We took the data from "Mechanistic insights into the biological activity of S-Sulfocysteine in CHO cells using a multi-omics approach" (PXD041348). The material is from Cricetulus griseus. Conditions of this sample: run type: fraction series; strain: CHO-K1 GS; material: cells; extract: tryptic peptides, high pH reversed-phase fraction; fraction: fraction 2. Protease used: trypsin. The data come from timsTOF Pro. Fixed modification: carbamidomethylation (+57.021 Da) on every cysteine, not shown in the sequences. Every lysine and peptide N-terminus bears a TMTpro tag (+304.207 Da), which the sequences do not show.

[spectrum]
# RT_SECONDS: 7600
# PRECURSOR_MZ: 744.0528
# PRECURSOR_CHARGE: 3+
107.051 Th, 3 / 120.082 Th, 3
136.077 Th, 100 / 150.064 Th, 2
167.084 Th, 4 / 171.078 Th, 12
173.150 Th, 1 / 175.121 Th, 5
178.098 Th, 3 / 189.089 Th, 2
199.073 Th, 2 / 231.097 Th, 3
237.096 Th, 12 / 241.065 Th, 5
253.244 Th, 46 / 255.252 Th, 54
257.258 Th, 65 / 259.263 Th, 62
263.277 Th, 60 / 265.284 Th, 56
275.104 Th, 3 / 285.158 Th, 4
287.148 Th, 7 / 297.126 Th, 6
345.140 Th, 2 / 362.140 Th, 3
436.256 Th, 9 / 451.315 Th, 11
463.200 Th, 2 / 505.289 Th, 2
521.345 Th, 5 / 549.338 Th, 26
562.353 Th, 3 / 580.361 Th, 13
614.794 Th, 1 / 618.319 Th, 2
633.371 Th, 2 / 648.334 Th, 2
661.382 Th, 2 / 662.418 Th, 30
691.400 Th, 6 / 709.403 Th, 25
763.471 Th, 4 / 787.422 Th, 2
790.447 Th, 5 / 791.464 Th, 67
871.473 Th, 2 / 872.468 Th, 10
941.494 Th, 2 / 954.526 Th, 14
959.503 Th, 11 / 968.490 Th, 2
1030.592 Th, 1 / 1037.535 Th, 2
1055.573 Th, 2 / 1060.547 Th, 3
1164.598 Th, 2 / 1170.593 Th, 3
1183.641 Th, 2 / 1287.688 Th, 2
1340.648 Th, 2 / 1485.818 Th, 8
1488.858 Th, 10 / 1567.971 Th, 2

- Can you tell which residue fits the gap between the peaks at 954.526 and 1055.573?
  The gap comes to 101.047. The residue that fits is threonine (T), residue mass 101.048.

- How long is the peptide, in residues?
  Number of residues: 13.

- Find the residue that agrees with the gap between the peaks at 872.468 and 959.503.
  Observed difference: 87.035. Matching residue: serine (S). Residue mass: 87.032.

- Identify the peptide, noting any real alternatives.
    MLLEYTDTSYEEK, 99%

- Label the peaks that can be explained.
  - imm Y, 136.077
- b4, 791.464
- b3, 662.418
- b2, 549.338
- y3, 709.403
- b5, 954.526
- y2, 580.361
- y1, 451.315
- y5, 959.503
- y4, 872.468
- b1, 436.256
- y3-H2O, 691.400
- a2, 521.345
- a4, 763.471
- y2-H2O, 562.353
- y6, 1060.547
- b7, 1170.593
- b6, 1055.573
- y5-H2O, 941.494